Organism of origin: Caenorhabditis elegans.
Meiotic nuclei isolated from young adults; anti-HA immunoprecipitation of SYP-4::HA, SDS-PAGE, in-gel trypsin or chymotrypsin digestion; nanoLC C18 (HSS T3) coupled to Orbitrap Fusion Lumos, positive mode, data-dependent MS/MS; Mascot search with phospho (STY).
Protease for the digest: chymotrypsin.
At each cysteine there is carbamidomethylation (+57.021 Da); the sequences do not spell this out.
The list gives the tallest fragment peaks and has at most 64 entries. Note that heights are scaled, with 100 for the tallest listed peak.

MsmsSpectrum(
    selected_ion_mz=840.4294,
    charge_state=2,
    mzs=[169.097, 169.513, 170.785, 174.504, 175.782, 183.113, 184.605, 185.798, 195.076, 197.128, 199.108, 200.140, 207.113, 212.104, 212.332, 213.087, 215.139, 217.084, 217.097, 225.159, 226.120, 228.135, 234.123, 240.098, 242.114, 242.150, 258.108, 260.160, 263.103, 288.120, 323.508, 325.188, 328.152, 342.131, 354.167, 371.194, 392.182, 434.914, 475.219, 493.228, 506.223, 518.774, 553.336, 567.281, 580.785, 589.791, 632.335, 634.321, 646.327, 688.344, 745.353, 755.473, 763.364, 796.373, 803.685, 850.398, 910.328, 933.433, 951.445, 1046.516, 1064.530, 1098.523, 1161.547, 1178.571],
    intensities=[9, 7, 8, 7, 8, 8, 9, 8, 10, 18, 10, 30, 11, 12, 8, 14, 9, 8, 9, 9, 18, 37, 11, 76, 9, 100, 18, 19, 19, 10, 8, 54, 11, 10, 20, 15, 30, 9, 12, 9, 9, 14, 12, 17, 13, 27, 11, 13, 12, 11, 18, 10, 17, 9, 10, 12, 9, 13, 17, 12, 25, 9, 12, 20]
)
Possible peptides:
* FDDKKESTINIEQL (confidence 0.99)
Mods: none; Monoisotopic mass: 1678.8414 Da; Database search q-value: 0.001
Peaks accounted for:
* 242.150 = y2-H2O
* 260.160 = y2
* 263.103 = b2
* 371.194 = y3-H2O
* 506.223 = b4
* 580.785 = b10-H2O(2+)
* 589.791 = b10(2+)
* 634.321 = b5
* 646.327 = b11(2+)
* 745.353 = b6-H2O
* 763.364 = b6
* 850.398 = b7
* 933.433 = b8-H2O
* 951.445 = b8
* 1064.530 = b9
* 1161.547 = b10-NH3
* 1178.571 = b10